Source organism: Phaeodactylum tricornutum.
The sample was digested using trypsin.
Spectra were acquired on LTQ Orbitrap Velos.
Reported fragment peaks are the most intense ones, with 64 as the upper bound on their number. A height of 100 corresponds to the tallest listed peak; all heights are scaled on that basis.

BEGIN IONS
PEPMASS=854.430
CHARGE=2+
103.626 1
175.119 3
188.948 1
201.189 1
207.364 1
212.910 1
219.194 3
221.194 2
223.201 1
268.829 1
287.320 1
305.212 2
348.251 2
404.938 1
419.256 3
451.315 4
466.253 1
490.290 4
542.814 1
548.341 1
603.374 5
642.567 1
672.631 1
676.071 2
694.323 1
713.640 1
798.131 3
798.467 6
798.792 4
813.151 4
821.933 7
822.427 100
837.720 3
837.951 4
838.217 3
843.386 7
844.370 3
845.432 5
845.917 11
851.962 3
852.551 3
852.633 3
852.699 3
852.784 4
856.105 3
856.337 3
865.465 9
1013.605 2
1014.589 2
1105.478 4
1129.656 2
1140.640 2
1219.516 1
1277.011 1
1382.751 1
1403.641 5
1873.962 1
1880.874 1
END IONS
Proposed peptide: (+304.21)-NAIFDFSWTM(+15.99)R
ID confidence: 98%
Formula: C71[13C]7H114N19[15N]O21S; Explained intensity: 59%; Cleavages seen: 5 of 10; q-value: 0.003; Source protein: Uncharacterized protein (PHATRDRAFT_40158, B7GAM6); Protein's organism: Phaeodactylum tricornutum; Neutral mass: 1706.845 Da
Fragment assignments:
  822.427 prec-64^2
  845.917 prec-17^2
  865.465 b5
  843.386 y6
  845.432 prec-18^2
  603.374 b3
  490.290 b2
  1105.478 y8
  419.256 b1
  175.119 y1
  305.212 whole tag